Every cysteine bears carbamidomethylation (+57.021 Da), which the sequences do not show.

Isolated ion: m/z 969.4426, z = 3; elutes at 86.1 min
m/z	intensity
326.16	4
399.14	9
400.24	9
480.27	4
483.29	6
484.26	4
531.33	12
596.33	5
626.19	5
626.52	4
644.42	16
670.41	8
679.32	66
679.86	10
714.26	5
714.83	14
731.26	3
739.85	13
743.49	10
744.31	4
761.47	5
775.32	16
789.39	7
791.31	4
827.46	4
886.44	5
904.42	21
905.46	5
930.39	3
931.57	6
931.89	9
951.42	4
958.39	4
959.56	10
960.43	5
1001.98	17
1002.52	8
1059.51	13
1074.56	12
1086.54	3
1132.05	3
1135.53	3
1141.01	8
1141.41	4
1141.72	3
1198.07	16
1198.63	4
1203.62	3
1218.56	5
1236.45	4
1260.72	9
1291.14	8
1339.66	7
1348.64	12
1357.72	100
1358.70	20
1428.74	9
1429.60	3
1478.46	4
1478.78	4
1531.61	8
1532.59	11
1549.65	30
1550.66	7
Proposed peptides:
  LPDWNYDGSSTNQAPGEDSEVIMKPR: 99%
Calculated monoisotopic mass: 2905.3189 Da
Matched intensity: 78%
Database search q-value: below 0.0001
Protein match: Glutamine synthetase (AB1Y20_018970, A0AB34JR10)
Residues: 82-107
Residues the ladder does not order: G8-S10, N12-Q13, S19-E20, M23-R26
Peaks accounted for: b3 = 326.16; y8 2+ = 480.27; y4 = 531.33; b5 = 626.19; y5 = 644.42; y12 2+ = 679.32; y13 2+ = 714.83; b13 2+ = 739.85; y6 = 743.49; y6 isotope = 744.31; b14 2+ = 775.32; b6 = 789.39; b7 = 904.42; b7 isotope = 905.46; y25 3+ = 931.89; y8 = 959.56; y8 isotope = 960.43; y19 2+ = 1001.98; y20 2+ = 1059.51; y9 = 1074.56; b10 = 1135.53; y21 2+ = 1141.01; y22 2+ = 1198.07; y10 = 1203.62; b11-H2O = 1218.56; b11 = 1236.45; y11 = 1260.72; y23 2+ = 1291.14; y24 2+ = 1348.64; y12 = 1357.72; y12 isotope = 1358.70; y13 = 1428.74; y13 isotope = 1429.60; b13 = 1478.78; b14-H2O = 1531.61; b14 = 1549.65; b14 isotope = 1550.66

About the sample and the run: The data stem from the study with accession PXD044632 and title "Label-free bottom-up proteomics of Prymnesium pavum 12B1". The biological material was derived from Prymnesium parvum. Recorded for this sample: strain: 12B1; material: lyophilized cell pellet; extract: tryptic peptides (urea/SDS lysate). Proteins were digested with trypsin. Tandem mass spectra were obtained on Orbitrap Fusion by means of CID fragmentation. Low-resolution MS/MS; allow 0.5 m/z on fragment masses.